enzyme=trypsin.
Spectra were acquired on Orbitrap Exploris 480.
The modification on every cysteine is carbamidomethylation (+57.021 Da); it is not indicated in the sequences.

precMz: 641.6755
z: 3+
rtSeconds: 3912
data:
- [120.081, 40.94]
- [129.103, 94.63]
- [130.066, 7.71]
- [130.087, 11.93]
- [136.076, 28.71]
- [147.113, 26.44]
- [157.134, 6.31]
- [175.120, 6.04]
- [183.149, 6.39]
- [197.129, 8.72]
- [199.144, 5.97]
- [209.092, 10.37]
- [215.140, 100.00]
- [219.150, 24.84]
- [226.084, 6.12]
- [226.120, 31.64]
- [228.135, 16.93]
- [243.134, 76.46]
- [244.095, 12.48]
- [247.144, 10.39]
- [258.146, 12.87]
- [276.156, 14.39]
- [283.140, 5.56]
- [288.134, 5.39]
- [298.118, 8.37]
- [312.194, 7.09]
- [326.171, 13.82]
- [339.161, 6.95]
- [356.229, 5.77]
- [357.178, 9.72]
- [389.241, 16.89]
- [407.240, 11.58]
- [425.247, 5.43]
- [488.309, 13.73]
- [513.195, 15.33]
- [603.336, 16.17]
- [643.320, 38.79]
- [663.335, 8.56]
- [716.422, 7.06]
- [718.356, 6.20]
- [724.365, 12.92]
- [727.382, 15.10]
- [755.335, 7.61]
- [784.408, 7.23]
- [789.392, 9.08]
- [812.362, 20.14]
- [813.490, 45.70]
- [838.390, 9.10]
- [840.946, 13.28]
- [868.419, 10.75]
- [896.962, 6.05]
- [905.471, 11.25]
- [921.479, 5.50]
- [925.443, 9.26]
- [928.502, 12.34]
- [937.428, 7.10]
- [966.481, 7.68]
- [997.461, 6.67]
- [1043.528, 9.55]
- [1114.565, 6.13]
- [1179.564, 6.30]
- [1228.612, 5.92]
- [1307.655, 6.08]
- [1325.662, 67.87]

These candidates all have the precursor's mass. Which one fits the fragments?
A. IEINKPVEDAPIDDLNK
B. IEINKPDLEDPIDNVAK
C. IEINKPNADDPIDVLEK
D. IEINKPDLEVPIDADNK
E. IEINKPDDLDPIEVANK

The answer is IEINKPNADDPIDVLEK, option C. How many b and y ions match? 9 for A, 9 for B, 19 for C, 9 for D and 9 for E.

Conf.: high
Peak identities:
- 129.103: y1-H2O
- 130.087: y1-NH3
- 147.113: y1
- 215.140: a2
- 228.135: internal-IN
- 243.134: b2
- 258.146: y2-H2O
- 276.156: y2
- 283.140: internal-PNA
- 326.171: internal-DPI
- 356.229: internal-INK
- 357.178: internal-EIN
- 389.241: y3
- 407.240: y7^2
- 488.309: y4
- 513.195: internal-PNADD
- 603.336: y5
- 663.335: y12^2
- 716.422: y6
- 718.356: b13^2
- 727.382: y13^2
- 784.408: y14^2
- 840.946: y15^2
- 896.962: y16-NH3^2
- 905.471: y16^2
- 928.502: y8
- 1043.528: y9
- 1114.565: y10
- 1228.612: y11
- 1307.655: y12-H2O
- 1325.662: y12